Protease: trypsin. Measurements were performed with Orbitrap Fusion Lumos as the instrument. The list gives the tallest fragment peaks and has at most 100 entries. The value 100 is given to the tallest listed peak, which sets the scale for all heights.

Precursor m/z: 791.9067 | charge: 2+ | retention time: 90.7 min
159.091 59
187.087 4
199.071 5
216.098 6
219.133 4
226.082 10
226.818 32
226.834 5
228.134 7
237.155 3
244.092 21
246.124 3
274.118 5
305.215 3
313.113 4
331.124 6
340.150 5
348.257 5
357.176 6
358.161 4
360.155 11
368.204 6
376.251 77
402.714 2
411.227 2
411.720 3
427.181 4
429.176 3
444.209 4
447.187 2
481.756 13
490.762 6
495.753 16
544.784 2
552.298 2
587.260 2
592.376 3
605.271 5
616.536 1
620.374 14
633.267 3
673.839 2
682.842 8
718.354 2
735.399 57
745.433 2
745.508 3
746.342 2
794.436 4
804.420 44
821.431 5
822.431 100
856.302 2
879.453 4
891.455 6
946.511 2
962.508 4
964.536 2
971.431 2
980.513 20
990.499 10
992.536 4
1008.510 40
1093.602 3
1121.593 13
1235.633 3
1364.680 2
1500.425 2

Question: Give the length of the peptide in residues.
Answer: Peptide length = 11 residues.

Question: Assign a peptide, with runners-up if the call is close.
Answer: (+304.21)-APFDSWLNESL (0.99)

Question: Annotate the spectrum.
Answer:
* 219.133 = y2+
* 376.251 = b1+
* 620.374 = b3+
* 735.399 = b4+
* 822.431 = b5+
* 1008.510 = b6+
* 1121.593 = b7+
* 1235.633 = b8+
* 1364.680 = b9+
* 444.209 = y4-H2O+
* 804.420 = b5-H2O+
* 990.499 = b6-H2O+
* 348.257 = a1+
* 592.376 = a3+
* 794.436 = a5+
* 980.513 = a6+
* 1093.602 = a7+
* 216.098 = internal NE-CO
* 226.082 = internal NE-H2O
* 228.134 = internal LN
* 244.092 = internal NE
* 246.124 = internal SW-CO
* 274.118 = internal SW
* 313.113 = internal NES-H2O
* 331.124 = internal NES
* 357.176 = internal LNE
* 360.155 = internal PFD
* 447.187 = internal PFDS
* 633.267 = internal PFDSW
* 159.091 = imm. W
* 305.215 = whole tag

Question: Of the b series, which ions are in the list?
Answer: b1, b3, b4, b5, b6, b7, b8 and b9.

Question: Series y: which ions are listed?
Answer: y2.

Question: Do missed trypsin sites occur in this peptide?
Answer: No missed sites.